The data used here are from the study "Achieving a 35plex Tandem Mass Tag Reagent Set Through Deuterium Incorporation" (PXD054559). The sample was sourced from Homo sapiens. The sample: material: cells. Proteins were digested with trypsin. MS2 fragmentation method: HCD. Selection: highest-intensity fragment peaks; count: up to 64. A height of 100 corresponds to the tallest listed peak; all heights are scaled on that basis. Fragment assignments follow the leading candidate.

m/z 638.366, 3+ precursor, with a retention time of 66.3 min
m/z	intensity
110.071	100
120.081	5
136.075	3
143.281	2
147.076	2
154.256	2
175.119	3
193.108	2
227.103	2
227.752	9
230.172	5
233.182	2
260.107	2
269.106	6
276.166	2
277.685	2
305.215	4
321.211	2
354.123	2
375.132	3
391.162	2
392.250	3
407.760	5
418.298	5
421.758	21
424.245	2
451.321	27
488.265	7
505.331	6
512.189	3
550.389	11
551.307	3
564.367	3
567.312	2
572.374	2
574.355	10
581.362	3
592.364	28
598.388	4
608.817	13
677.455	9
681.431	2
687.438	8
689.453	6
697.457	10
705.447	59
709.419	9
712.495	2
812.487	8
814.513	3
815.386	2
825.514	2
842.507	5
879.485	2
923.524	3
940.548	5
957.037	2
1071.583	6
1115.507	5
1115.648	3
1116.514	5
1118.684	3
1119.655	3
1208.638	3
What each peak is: 451.321 y1; 550.389 y2; 697.457 y3; 812.487 y4; 940.548 y5; 1071.583 y6; 1208.638 y7; 392.250 b1; 505.331 b2; 592.364 b3; 705.447 b4; 842.507 b5; 421.758 b5^2+; 551.307 b7^2+; 608.817 b8^2+; 923.524 y5-17; 574.355 b3-18; 687.438 b4-18; 564.367 a3; 677.455 a4; 814.513 a5; 260.107 int MQ; 269.106 int HM; 375.132 int MQD; 391.162 int QDF; 512.189 int HMQD; 110.071 H immonium; 120.081 F immonium; 305.215 intact tag
What it could be:
#1 [TMTpro]-SLSLHMQDFVK[TMTpro] (99%)
Modified residues: a TMTpro tag on the N-terminus and a TMTpro tag on K11
Share of listed intensity explained: 76%
Backbone bonds with an ion: 10 of 10
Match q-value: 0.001
Protein: Prenylcysteine oxidase 1-like (PCYOX1L, Q8NBM8)
Organism: Homo sapiens
Measured neutral mass: 1912.076 Da
Peptide ends: one end was not made by the enzyme